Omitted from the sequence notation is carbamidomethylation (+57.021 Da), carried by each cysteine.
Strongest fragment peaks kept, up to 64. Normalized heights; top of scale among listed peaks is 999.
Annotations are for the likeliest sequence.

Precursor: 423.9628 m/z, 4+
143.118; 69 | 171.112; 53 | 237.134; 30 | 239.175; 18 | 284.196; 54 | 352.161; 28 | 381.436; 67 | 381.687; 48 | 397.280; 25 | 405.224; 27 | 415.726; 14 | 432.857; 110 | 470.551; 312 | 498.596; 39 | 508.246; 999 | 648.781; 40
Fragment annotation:
a(2): 143.118
b(2): 171.112
b(3): 284.196
y(12)++++: 381.436
y(12)++++ isotope: 381.687
b(4): 397.280
y(10)+++: 432.857
y(11)+++: 470.551
y(12)+++: 508.246
y(10)++: 648.781
Putative IDs:
1) GLLIACLCHDLDHR (60%)
Observed mass: 1691.822 Da

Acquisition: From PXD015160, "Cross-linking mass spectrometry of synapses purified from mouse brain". Sample organism: Mus musculus. Sample details: material: hippocampal synaptosomes; treatment: DSSO cross-linking. Protein digestion was performed with trypsin. Instrument = LTQ Orbitrap; fragmentation = CID.